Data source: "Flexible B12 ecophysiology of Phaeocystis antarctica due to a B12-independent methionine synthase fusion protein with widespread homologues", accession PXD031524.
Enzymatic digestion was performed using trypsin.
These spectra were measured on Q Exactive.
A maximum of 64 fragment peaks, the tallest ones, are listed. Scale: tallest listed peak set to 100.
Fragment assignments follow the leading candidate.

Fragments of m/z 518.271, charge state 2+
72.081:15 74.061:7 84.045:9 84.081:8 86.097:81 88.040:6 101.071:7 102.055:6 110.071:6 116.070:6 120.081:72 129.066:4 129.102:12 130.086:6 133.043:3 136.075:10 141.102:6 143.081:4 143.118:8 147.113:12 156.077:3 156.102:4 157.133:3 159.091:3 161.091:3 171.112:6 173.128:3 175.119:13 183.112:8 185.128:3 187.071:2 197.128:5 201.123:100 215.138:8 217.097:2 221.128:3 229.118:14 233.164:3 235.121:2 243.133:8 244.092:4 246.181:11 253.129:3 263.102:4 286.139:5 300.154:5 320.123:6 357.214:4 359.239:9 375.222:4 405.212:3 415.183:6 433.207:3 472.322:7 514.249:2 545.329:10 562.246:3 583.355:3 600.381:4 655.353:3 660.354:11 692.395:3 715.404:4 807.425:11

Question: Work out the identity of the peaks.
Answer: 147.113 (y1), 246.181 (y2), 375.222 (y3), 545.329 (y5), 660.354 (y6), 807.425 (y7), 229.118 (b2), 129.102 (y1-H2O), 130.086 (y1-NH3), 357.214 (y3-H2O), 88.040 (a1), 201.123 (a2), 143.118 (GL-CO internal), 171.112 (GL internal), 215.138 (LE-CO internal), 243.133 (LE internal), 263.102 (FD internal), 286.139 (DGL internal), 300.154 (GLE internal), 320.123 (FDG internal), 415.183 (DGLE internal), 433.207 (LFDG internal), 72.081 (imm. V), 84.045 (imm. E-H2O), 84.081 (imm. K-NH3), 86.097 (imm. L/I), 102.055 (imm. E), 120.081 (imm. F)

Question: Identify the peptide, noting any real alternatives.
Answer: DLFDGLEVK
Conf.: 99%

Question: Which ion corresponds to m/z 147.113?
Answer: That's y1 at m/z 147.113, in other words the last residue (K), charge 1+.